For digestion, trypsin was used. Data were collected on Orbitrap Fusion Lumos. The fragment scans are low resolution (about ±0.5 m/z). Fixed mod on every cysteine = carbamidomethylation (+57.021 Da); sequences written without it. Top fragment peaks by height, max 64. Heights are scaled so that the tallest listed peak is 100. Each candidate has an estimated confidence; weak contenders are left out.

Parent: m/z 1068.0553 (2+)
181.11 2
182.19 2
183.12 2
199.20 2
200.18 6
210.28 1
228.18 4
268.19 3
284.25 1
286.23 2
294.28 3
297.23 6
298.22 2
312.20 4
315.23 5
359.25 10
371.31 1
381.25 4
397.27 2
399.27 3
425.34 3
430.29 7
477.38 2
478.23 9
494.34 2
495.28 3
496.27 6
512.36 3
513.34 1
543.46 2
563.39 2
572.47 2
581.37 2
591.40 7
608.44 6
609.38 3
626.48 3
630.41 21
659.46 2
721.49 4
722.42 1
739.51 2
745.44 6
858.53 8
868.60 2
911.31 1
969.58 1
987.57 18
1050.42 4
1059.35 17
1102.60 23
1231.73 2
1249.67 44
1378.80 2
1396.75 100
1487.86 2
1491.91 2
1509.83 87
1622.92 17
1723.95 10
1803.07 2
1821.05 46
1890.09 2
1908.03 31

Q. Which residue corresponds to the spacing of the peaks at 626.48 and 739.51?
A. The step is 113.03; leucine or isoleucine (L/I) has residue mass 113.08 and matches it.

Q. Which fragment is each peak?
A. 359.25 y3+ | 430.29 y4+ | 543.46 y5+ | 630.41 y6+ | 745.44 y7+ | 987.57 y9+ | 494.34 y9++ | 1102.60 y10+ | 1249.67 y11+ | 1396.75 y12+ | 1509.83 y13+ | 1622.92 y14+ | 1723.95 y15+ | 1821.05 y16+ | 1908.03 y17+ | 228.18 b2+ | 315.23 b3+ | 626.48 b6+ | 739.51 b7+ | 969.58 y9-H2O+ | 1231.73 y11-H2O+ | 1378.80 y12-H2O+ | 1491.91 y13-H2O+ | 1803.07 y16-H2O+ | 1890.09 y17-H2O+ | 210.28 b2-H2O+ | 297.23 b3-H2O+ | 495.28 b5-H2O+ | 496.27 b5-NH3+ | 608.44 b6-H2O+ | 721.49 b7-H2O+ | 868.60 b8-H2O+ | 1487.86 b13-H2O+ | 200.18 a2+ | 1059.35 prec-H2O++

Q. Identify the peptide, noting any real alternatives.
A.
  QVSPTIIFFDELDSLAPSR 0.99

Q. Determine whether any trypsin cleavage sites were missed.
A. No site was missed.

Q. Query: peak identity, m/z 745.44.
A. m/z 745.44, ion y7+, the last 7 residues (DSLAPSR), charge 1+.